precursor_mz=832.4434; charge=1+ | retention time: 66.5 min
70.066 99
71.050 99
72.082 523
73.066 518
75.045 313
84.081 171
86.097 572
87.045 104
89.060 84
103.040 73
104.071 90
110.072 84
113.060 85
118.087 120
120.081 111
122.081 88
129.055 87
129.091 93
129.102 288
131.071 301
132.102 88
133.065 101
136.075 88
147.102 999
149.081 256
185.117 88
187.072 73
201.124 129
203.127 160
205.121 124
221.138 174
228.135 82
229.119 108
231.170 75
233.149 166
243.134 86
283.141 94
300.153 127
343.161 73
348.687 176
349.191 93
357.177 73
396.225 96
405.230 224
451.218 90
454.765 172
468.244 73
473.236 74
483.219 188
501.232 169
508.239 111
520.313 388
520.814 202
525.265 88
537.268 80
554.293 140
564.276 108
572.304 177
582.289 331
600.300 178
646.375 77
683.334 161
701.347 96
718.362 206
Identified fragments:
132.10 → y1+
233.15 → y2+
646.38 → y7+
187.07 → b2+
300.15 → b3+
357.18 → b4+
501.23 → b6+
600.30 → b7+
701.35 → b8+
483.22 → b6-H2O+
582.29 → b7-H2O+
683.33 → b8-H2O+
473.24 → a6+
572.30 → a7+
228.14 → internal-LGG
72.08 → V immonium
86.10 → L/I immonium
Putative IDs:
  GELGGSVTI, strong
  EIGSNVTL, very weak
Chemical formula: C35H61N9O14
Mass error: +2.8 ppm
Matched intensity: 29%
Bond coverage: 6 of 8
Protein: Immunoglobulin mu Fc receptor (FCMR, O60667)
Protein positions: 27-35
Organism: Homo sapiens
Precursor neutral mass: 831.436 Da

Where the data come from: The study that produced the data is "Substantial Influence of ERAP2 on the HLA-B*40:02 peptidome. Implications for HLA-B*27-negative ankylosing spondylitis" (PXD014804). Species: Homo sapiens. Recorded for this sample: strain: HMy2.C1R transfected with HLA-B*40:02; material: B lymphoblastoid cells; extract: HLA class I-bound peptides (W6/32 immunoaffinity, acid elution). There was no protease digestion in this experiment. The instrument in this experiment was Q Exactive; ions were fragmented by HCD.